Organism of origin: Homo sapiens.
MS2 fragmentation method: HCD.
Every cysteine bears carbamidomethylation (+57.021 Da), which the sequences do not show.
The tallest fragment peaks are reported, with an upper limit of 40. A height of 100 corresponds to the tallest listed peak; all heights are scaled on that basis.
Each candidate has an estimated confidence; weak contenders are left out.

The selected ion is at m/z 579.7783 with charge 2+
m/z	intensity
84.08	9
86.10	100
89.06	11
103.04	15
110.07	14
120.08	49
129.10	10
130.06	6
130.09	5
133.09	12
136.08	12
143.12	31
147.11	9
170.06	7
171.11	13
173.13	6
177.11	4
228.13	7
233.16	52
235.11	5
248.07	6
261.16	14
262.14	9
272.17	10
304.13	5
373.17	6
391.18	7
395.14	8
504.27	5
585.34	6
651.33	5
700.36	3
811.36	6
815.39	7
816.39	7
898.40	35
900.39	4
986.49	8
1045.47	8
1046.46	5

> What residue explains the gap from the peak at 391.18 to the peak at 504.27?
The step is 113.09; leucine or isoleucine (L/I) has residue mass 113.08 and matches it.

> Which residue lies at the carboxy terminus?
Lysine, K.

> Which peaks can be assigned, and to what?
147.11 [y1 +K]; 262.14 [y2 +D]; 391.18 [y3 +E]; 504.27 [y4 +I]; 651.33 [y5 +F]; 811.36 [y6 +C]; 898.40 [y7 +S]; 261.16 [b2 +IF]; 129.10 [y1-H2O]; 130.09 [y1-NH3]; 373.17 [y3-H2O]; 233.16 [a2]; 235.11 [int FS]; 248.07 [int SC]; 395.14 [int FSC]; 84.08 [imm. K-NH3]; 86.10 [imm. L/I]; 120.08 [imm. F]

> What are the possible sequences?
IFSCFIEDK 99%

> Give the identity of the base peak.
m/z 86.10 is identified as imm. L/I, representing the immonium ion of leucine or isoleucine.

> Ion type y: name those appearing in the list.
y1, y2, y3, y4, y5, y6 and y7.